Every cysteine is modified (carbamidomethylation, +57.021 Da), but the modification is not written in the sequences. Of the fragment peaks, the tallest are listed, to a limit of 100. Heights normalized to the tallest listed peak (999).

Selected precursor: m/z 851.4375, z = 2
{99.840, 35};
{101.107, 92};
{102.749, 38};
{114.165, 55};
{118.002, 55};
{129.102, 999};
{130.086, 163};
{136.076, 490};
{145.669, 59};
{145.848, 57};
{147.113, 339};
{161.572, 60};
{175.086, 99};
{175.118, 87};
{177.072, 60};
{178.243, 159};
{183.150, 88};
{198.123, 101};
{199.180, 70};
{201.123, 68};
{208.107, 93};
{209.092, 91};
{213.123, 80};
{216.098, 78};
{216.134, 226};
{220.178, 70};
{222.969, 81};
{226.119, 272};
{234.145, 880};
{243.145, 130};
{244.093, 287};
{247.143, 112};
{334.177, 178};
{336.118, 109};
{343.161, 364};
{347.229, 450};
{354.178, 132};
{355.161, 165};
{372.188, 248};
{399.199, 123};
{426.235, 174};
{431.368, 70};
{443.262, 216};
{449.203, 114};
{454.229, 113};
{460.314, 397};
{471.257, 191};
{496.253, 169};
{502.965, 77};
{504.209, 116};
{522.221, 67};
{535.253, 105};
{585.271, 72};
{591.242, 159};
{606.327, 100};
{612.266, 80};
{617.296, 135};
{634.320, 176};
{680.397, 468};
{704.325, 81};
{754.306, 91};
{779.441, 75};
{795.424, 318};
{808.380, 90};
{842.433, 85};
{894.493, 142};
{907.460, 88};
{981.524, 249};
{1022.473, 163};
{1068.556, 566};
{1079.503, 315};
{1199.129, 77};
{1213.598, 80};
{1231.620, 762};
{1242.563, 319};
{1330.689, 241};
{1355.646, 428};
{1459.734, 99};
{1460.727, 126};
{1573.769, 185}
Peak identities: 101.107 is a1, 129.102 is y1-18, 130.086 is y1-17, 136.076 is imm(Y), 147.113 is y1, 201.123 is LS internal, 216.098 is NE-28 internal, 216.134 is y2-18, 226.119 is b2-17, 234.145 is y2, 243.145 is b2, 244.093 is NE internal, 334.177 is GYL internal, 336.118 is DGY internal, 343.161 is NEV internal, 347.229 is y3, 354.178 is b3-18, 355.161 is b3-17, 372.188 is b3, 443.262 is a4, 449.203 is DGYL internal, 454.229 is b8^2, 460.314 is y4, 471.257 is b4, 606.327 is a5, 617.296 is b5-17, 634.320 is b5, 680.397 is y6, 704.325 is b6-17, 795.424 is y7, 808.380 is b7, 842.433 is precursor-18^2, 894.493 is y8, 907.460 is b8, 981.524 is y9, 1022.473 is b9, 1068.556 is y10, 1079.503 is b10, 1213.598 is y11-18, 1231.620 is y11, 1242.563 is b11, 1330.689 is y12, 1355.646 is b12, 1459.734 is y13, 1460.727 is y13+i, 1573.769 is y14
Candidate: KNEVYSSVDGYLLSK - confident
Calculated mass: 1700.8621 Da
Intensity explained: 80%
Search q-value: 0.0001
Observed mass: 1700.860 Da
Order not shown by the fragments: none

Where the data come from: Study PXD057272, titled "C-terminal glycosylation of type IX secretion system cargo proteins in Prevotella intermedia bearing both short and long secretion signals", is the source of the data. Species: Prevotella intermedia ATCC 25611 = DSM 20706. Enzyme used for proteolysis: trypsin. Acquisition was done on Orbitrap Fusion Lumos.